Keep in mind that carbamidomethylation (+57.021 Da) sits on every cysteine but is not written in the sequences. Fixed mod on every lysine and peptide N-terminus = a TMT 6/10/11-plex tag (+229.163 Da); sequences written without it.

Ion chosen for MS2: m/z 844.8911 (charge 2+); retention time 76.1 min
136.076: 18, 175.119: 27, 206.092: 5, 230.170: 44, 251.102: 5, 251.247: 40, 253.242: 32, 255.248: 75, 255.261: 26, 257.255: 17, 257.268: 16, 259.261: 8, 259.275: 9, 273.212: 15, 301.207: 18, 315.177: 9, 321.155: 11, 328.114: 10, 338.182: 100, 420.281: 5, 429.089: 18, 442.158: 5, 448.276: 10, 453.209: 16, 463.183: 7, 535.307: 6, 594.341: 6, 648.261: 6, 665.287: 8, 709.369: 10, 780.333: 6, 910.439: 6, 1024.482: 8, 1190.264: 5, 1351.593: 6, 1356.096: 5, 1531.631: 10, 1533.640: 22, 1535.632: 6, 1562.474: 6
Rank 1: AFSSSSNNPDDYR (99%)
Calculated mass: 1687.7641 Da
Backbone bonds with an ion: 9 of 12
Residues whose order the peaks leave open: S6-N7, P9-D10
Marked peaks: {"imm Y": 136.076, "y1": 175.119, "cleaved tag": 230.170, "a1": 273.212, "b1": 301.207, "y2-NH3": 321.155, "int. PDD": 328.114, "y2": 338.182, "a2": 420.281, "int. NPDD": 442.158, "b2": 448.276, "y3": 453.209, "b3": 535.307, "y5-NH3": 648.261, "y5": 665.287, "b5": 709.369, "b7": 910.439, "b8": 1024.482, "b11": 1351.593}

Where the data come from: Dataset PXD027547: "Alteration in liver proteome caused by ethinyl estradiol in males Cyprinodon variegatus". The analysed material came from Cyprinodon variegatus. The study asks how the synthetic estrogen ethinyl estradiol changes the liver proteome of adult male sheepshead minnow. Fish were exposed to 100 ng/L ethinyl estradiol or a DMSO solvent control for 7 days. Five pools per treatment, each of three fish, were labelled in one TMT10-plex set and split into 8 fractions. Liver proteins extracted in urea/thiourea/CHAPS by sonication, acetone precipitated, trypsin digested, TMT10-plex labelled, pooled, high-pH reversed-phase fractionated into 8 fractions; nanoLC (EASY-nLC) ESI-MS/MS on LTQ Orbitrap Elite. Conditions of this sample: run type: fraction series; material: liver; sex: male; TMT mix: 5 ethinyl estradiol 100 ng/L pools and 5 solvent control (DMSO) pools; time: 7 days exposure. Enzymatic digestion was performed using trypsin. These spectra were measured on LTQ Orbitrap Elite.